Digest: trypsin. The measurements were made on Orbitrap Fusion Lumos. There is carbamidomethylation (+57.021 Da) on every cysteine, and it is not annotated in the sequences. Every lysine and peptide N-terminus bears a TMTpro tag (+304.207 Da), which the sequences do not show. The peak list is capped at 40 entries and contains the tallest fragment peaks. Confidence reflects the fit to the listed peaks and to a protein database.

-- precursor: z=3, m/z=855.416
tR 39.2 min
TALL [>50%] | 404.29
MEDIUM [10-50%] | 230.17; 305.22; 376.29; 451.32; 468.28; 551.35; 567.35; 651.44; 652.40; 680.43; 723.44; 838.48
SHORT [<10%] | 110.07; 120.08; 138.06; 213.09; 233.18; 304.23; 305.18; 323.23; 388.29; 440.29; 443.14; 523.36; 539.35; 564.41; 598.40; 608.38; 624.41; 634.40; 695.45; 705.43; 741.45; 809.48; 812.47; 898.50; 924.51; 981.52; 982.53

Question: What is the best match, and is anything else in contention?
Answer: {"YVLEDGPDDDENSCSLK": "high, 99%"}

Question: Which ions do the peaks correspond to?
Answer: 305.22: intact tag, 440.29: a1, 443.14: int(PDDD), 451.32: y1, 468.28: b1, 539.35: a2, 564.41: y2, 567.35: b2, 651.44: y3, 680.43: b3, 809.48: b4, 898.50: y5, 924.51: b5, 981.52: b6

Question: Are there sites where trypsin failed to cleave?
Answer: None present.

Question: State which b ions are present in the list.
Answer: b1, b2, b3, b4, b5 and b6.

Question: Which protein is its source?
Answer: Tubulin-specific chaperone E (Tbce, Q8CIV8), residues 89 to 105.